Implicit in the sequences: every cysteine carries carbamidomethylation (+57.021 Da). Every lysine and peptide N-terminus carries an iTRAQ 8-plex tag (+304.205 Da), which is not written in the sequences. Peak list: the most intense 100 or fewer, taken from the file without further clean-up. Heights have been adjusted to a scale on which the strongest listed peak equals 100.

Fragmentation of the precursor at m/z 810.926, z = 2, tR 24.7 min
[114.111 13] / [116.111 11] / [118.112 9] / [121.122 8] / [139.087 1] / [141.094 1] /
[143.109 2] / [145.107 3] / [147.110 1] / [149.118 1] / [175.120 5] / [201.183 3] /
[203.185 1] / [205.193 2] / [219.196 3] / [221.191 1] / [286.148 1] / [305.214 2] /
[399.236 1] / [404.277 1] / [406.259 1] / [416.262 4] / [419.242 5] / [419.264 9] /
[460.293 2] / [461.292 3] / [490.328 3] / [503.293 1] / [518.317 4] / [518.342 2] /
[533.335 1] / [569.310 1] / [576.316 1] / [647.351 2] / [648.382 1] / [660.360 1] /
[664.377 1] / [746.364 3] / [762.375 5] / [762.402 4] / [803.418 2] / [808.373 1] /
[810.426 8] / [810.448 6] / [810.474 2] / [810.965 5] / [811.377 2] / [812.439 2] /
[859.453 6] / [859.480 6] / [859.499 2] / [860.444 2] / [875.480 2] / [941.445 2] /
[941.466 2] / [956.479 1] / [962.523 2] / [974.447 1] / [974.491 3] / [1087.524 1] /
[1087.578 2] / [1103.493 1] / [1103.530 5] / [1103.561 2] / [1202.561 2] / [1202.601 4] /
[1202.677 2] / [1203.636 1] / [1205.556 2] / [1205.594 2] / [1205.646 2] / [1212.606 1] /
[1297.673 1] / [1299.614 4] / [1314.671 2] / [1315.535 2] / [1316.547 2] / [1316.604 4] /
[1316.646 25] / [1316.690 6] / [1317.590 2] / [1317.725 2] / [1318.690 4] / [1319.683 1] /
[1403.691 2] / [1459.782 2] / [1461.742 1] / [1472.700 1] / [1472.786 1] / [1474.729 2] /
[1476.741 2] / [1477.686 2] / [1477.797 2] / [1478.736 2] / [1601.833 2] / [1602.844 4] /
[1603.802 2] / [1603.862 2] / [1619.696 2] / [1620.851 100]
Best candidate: NVEDLSGGELQR, probability 99%
PTMs: only the fixed ones; Formula: C60[13C]7H113N20[15N]O25; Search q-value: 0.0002; Source protein: ATP binding cassette subfamily E member 1 (PSMC3, A0ABI7VRY4); Protein positions: 228-239; Taxon: Felis catus; Observed mass: 1619.837 Da
Assignments: y1 175.120, y3 416.262, y8 859.453, y9 974.491, y10 1103.530, y11 1202.601, b2 518.317, b4 762.402, b5 875.480, b6 962.523, b9 1205.594, b10 1318.690, y2-NH3 286.148, y3-NH3 399.236, y9-H2O 956.479, a2 490.328, precursor 1620.851, cleaved tag 305.214, reporter 114.111, reporter 116.111, reporter 118.112, reporter 121.122, b10 M+1 1319.683

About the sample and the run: Taxon: Felis catus. Conditions of this sample: time: 7 days post-infection. The peptides result from digestion with trypsin. Measurements were performed with TripleTOF 5600 as the instrument.